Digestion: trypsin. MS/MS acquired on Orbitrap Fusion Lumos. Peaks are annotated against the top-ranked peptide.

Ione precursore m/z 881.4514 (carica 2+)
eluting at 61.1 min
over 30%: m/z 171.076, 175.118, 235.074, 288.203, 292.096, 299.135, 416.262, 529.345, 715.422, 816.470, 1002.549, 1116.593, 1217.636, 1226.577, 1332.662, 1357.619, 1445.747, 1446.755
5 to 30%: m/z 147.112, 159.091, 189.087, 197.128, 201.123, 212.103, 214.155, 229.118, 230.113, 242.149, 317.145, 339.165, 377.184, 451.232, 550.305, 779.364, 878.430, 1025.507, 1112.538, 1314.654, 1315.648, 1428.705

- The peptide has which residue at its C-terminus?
  Arginine, written R.

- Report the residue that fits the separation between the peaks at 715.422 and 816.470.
  The interval measures 101.048 and matches threonine (T), residue mass 101.048.

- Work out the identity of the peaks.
  175.118: y1 +R, 288.203: y2 +L, 416.262: y3 +Q, 529.345: y4 +L, 715.422: y5 +W, 816.470: y6 +T, 1002.549: y7 +W, 1116.593: y8 +N, 1217.636: y9 +T, 1332.662: y10 +D, 1445.747: y11 +L, 189.087: b2 +ST, 317.145: b3 +Q, 1314.654: y10-H2O, 1315.648: y10-NH3, 171.076: b2-H2O, 299.135: b3-H2O, 201.123: internal-LD-CO, 212.103: internal-TQ-H2O, 214.155: internal-QL-CO, 229.118: internal-LD, 230.113: internal-TQ, 242.149: internal-QL, 159.091: Imm-W, 1446.755: y11 M+1

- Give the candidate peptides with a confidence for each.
  STQLDTNWTWLQLR (confidence 99%)